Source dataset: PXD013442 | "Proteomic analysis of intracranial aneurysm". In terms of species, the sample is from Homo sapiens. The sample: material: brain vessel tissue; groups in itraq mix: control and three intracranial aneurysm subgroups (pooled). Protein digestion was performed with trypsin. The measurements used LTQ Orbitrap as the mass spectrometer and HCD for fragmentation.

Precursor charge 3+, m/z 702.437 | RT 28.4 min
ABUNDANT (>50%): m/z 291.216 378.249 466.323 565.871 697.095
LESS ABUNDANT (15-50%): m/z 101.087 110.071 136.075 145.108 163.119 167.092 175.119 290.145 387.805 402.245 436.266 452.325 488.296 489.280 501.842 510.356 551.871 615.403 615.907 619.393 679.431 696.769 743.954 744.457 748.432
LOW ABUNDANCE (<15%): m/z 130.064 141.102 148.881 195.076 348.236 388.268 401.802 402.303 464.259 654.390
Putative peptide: (itraq4)-K(itraq4)K(itraq4)LEAQVQELQSK(itraq4)
ID confidence: 0.90
Close rivals: -
PTMs: an iTRAQ 4-plex tag on the N-terminus, an iTRAQ 4-plex tag on K1, an iTRAQ 4-plex tag on K2 and an iTRAQ 4-plex tag on K13
Monoisotopic mass: 2104.2703 Da
Share of listed intensity explained: 50%
Bonds covered: 9 of 12
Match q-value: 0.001
Species: Homo sapiens
Observed mass: 2104.289 Da
Residues whose order the peaks leave open: K1-L3, L10-Q11
Annotated peaks:
* 291.216 = y1
* 378.249 = y2
* 401.802 = b3^2+
* 402.303 = b3^2+ M+1
* 466.323 = b4^2+
* 488.296 = y3-H2O
* 489.280 = y3-NH3
* 501.842 = b5^2+
* 565.871 = b6^2+
* 615.403 = b7^2+
* 619.393 = y4
* 679.431 = b8^2+
* 696.769 = prec-NH3^3+
* 743.954 = b9^2+
* 748.432 = y5